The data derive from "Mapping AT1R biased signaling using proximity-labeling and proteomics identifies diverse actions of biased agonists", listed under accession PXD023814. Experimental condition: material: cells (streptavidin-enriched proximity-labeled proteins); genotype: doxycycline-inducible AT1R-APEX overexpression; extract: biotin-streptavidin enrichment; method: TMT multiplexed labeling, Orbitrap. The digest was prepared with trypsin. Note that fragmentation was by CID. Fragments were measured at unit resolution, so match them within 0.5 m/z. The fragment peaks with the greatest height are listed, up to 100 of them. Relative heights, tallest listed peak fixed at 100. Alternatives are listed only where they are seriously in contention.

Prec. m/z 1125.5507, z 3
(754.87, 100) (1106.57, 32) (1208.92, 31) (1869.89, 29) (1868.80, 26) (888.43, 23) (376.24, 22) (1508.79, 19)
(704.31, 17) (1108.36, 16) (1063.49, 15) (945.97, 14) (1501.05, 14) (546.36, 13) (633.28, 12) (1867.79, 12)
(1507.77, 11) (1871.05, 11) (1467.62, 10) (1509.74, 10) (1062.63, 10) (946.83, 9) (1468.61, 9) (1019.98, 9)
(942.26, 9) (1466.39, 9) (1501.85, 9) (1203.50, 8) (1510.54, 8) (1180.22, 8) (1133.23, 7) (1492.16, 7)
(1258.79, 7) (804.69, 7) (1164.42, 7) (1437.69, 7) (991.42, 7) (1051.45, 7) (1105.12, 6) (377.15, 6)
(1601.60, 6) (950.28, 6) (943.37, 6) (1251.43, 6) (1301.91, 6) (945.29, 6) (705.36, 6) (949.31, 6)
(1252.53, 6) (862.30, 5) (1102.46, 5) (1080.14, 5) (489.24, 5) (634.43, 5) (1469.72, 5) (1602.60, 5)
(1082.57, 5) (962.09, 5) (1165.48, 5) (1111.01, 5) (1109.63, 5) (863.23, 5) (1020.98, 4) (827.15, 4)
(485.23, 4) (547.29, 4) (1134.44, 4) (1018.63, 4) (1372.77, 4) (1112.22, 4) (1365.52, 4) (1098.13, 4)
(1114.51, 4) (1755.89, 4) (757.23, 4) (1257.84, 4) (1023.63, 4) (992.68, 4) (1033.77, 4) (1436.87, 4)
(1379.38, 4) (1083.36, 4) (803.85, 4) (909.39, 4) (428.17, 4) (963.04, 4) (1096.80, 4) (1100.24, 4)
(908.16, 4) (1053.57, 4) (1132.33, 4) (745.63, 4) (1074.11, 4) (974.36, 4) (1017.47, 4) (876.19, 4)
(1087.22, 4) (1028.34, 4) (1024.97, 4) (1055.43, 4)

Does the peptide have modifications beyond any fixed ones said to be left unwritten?
Yes: acetylation on the N-terminus, carbamidomethylation on C23 and a TMT 6/10/11-plex tag on K33.

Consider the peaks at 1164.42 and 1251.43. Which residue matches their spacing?
A residue mass of 87.03, that of serine (S), matches the observed gap of 87.01.

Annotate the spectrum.
376.24 = y1; 489.24 = y2; 546.36 = y3; 633.28 = y4; 704.31 = y5; 1062.63 = y9; 1507.77 = y13; 754.87 = y13++; 888.43 = y16++; 945.97 = y17++; 1257.84 = y23++; 1436.87 = y27++; 1508.79 = y29++; 1017.47 = b12; 1164.42 = b13; 1251.43 = b14; 1867.79 = b20; 428.17 = b5-H2O; 485.23 = b6-H2O; 1467.62 = b16-H2O; 377.15 = y1 isotope; 547.29 = y3 isotope; 634.43 = y4 isotope; 705.36 = y5 isotope; 1165.48 = b13 isotope; 1252.53 = b14 isotope; 1468.61 = b16-H2O isotope

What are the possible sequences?
[+42.0106]-ASASSGPSSSVGFSSFDPAVPSC[+57.0215]TLSSAASGIK[+229.1629]
Confidence in the match: very high

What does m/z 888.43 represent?
The identity of the m/z 888.43 peak is y16++: the last 16 residues (PAVPSCTLSSAASGIK), charge 2+.

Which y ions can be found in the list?
y1, y2, y3, y4, y5, y9, y13, y16, y17, y23, y27 and y29.